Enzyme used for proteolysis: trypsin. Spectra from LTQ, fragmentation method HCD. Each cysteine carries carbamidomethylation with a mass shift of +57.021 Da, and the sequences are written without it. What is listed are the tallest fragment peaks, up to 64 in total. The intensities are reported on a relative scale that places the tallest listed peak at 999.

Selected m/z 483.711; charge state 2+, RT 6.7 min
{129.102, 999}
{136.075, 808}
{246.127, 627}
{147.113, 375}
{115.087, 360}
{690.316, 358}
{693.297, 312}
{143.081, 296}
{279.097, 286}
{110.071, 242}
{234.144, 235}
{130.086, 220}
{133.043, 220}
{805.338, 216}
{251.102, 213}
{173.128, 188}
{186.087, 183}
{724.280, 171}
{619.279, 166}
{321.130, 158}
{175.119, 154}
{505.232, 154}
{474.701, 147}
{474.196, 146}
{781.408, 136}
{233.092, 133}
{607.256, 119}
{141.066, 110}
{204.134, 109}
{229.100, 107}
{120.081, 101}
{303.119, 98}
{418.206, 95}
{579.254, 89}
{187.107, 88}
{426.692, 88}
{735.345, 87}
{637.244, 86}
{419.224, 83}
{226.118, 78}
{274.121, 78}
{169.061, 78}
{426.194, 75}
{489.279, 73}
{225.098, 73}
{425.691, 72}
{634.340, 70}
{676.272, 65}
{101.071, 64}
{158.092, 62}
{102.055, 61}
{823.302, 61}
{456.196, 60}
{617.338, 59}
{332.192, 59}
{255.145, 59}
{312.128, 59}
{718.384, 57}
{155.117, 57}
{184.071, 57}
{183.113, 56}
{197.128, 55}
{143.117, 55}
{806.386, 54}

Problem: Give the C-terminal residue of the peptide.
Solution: Lysine (K)

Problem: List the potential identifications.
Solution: CLNCSGAGK (confidence 0.99)

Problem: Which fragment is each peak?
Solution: [(129.102, "y1-H2O"), (246.127, "a2"), (147.113, "y1"), (693.297, "y7"), (130.086, "y1-NH3"), (133.043, "a1"), (186.087, "int. GAG"), (474.701, "p-H2O++"), (204.134, "y2"), (579.254, "y6"), (187.107, "y2-NH3"), (419.224, "y5"), (274.121, "b2"), (676.272, "y7-NH3"), (332.192, "y4"), (806.386, "y8")]
Probably co-isolated: YDANSGGER (2+, m/z 484.71): y1 175.119, b2 279.097, y4 418.206, y5 505.232, y6 619.279, y7 690.316, y8 805.338